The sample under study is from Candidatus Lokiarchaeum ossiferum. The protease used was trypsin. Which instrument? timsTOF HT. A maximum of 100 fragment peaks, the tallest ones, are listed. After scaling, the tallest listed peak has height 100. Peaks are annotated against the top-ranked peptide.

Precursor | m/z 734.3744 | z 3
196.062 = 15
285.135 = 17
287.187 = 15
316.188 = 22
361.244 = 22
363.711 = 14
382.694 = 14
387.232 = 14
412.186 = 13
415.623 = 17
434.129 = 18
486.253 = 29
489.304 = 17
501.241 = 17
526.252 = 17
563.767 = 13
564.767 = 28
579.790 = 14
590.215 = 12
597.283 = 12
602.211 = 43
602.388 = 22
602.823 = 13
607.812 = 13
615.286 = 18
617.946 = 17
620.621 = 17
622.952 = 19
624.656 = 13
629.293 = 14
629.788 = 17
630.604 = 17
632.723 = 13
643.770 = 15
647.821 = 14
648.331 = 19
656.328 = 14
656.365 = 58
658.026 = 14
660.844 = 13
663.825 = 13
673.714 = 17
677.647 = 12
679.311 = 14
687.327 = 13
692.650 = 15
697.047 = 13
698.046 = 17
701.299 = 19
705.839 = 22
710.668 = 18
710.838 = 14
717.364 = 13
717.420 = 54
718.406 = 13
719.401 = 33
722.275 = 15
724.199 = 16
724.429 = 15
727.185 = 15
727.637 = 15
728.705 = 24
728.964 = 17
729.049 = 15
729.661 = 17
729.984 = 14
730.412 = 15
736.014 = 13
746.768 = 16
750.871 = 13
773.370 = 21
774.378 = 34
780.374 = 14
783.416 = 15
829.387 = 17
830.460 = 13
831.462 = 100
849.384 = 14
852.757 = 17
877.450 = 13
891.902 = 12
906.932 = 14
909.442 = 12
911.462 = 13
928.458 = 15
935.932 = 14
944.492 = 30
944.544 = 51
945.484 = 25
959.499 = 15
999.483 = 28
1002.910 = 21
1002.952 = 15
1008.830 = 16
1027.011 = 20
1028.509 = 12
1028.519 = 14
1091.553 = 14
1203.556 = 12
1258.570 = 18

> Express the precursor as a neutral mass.
First m/z − 1.00728, then × 3: 2200.101 Da.

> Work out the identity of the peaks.
y3 (361.244), y4 (489.304), b5-17 (526.252), b10^2 (564.767), internal-PMDEE (602.211), y5 (602.388), b11^2 (629.293), b6 (656.365), y6 (717.420), precursor-17^3 (728.705), y13^2 (773.370), y7 (831.462), y8 (944.544), b9 (999.483)

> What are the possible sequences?
GIKEDLPMDEEINDIQLTK
Assignment confidence: very high

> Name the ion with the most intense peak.
That's y7 at m/z 831.462, in other words the last 7 residues (NDIQLTK), charge 1+.

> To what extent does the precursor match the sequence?
The m/z calculates to 734.3717, so the error is +3.7 ppm.